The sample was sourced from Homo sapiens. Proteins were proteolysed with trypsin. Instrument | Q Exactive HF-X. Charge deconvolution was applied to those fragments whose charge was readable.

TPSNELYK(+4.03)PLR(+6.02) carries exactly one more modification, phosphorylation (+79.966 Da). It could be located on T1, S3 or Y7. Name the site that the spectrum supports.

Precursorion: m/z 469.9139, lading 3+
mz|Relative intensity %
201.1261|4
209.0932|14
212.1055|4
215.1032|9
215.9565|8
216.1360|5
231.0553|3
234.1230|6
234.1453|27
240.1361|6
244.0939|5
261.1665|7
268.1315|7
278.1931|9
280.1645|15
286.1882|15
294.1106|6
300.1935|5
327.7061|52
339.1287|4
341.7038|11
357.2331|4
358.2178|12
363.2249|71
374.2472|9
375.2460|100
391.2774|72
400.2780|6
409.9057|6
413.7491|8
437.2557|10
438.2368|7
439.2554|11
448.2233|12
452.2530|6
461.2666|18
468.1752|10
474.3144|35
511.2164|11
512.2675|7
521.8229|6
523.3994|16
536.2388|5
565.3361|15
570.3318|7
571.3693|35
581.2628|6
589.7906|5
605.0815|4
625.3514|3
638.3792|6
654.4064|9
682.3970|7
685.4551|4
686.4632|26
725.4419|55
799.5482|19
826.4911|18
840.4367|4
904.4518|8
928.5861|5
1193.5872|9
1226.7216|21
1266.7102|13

The peptide is T(+79.97)PSNELYK(+4.03)PLR(+6.02), with the modification on T1. T1, not S3, is consistent with y(9)²⁺ at 565.3361 and y(10) at 1226.7216. Ion(s) y(5) at 686.4632, y(6) at 799.5482 and y(10) at 1226.7216: match for T1, no match for Y7.

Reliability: almost certain, 98%
Annotated peaks:
391.2774  y(3) +PLR(+6.02)
523.3994  y(4) +K(+4.03)
686.4632  y(5) +Y
799.5482  y(6) +L
400.2780  y(6)²⁺
928.5861  y(7) +E
521.8229  y(8)²⁺ +N
565.3361  y(9)²⁺ +S
1226.7216  y(10) +P
374.2472  y(3)-NH3
268.1315  b(3)-H3PO4
511.2164  b(5)-H3PO4
437.2557  precursor-H3PO4³⁺